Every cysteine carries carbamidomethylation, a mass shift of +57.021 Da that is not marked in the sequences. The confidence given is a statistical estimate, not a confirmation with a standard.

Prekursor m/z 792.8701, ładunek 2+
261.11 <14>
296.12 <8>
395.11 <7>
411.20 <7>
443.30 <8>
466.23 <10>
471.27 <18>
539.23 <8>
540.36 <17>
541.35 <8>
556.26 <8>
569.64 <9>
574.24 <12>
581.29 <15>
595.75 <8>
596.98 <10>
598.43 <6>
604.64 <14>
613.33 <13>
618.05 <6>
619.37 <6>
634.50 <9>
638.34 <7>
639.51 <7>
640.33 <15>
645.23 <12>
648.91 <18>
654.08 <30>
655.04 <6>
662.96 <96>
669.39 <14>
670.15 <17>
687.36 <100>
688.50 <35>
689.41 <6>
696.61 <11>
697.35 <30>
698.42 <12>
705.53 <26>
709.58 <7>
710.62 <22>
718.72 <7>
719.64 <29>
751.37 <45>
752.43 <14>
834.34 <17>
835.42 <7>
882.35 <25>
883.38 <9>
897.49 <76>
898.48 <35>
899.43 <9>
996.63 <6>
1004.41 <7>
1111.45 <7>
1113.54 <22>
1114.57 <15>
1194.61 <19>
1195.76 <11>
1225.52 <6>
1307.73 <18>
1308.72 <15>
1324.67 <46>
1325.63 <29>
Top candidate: SHAVADGIMNDNVLE [0.99]
Formula: C65H105N19O25S | Precursor mass error: +0.4 ppm | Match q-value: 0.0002 | Species: Schizosaccharomyces pombe | Neutral mass: 1583.726 Da
Marked peaks:
261.11 <14> "y2"
296.12 <8> "b3"
395.11 <7> "b4"
411.20 <7> "n/a"
443.30 <8> "n/a"
466.23 <10> "b5"
471.27 <18> "n/a"
539.23 <8> "n/a"
540.36 <17> "n/a"
541.35 <8> "n/a"
556.26 <8> "b11++"
569.64 <9> "n/a"
574.24 <12> "n/a"
581.29 <15> "b6"
595.75 <8> "n/a"
596.98 <10> "n/a"
598.43 <6> "n/a"
604.64 <14> "n/a"
613.33 <13> "b12++"
618.05 <6> "n/a"
619.37 <6> "n/a"
634.50 <9> "n/a"
638.34 <7> "b7"
639.51 <7> "n/a"
640.33 <15> "n/a"
645.23 <12> "n/a"
648.91 <18> "n/a"
654.08 <30> "n/a"
655.04 <6> "n/a"
662.96 <96> "b13++"
669.39 <14> "n/a"
670.15 <17> "n/a"
687.36 <100> "n/a"
688.50 <35> "n/a"
689.41 <6> "n/a"
696.61 <11> "n/a"
697.35 <30> "n/a"
698.42 <12> "n/a"
705.53 <26> "n/a"
709.58 <7> "n/a"
710.62 <22> "n/a"
718.72 <7> "n/a"
719.64 <29> "n/a"
751.37 <45> "b8"
752.43 <14> "b8 isotope"
834.34 <17> "y7"
835.42 <7> "y7 isotope"
882.35 <25> "b9"
883.38 <9> "b9 isotope"
897.49 <76> "n/a"
898.48 <35> "n/a"
899.43 <9> "n/a"
996.63 <6> "b10"
1004.41 <7> "y9"
1111.45 <7> "b11"
1113.54 <22> "n/a"
1114.57 <15> "n/a"
1194.61 <19> "n/a"
1195.76 <11> "n/a"
1225.52 <6> "b12"
1307.73 <18> "n/a"
1308.72 <15> "n/a"
1324.67 <46> "b13"
1325.63 <29> "b13 isotope"

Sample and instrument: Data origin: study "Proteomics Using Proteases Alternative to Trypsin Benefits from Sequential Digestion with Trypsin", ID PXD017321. The sample derives from Schizosaccharomyces pombe OY26. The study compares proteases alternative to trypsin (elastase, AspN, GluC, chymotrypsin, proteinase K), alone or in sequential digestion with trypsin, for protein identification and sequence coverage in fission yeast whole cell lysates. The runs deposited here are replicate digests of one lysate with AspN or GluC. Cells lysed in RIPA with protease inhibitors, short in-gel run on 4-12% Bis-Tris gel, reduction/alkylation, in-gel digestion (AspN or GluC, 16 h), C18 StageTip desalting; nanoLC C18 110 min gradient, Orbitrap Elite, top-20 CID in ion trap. Conditions of this sample: strain: oy26; material: whole cell lysate; extract: in-gel digest with GluC. Digest: Glu-C. Spectra were acquired by CID fragmentation; the instrument was LTQ Orbitrap Elite. Fragments were measured at unit resolution, so match them within 0.5 m/z.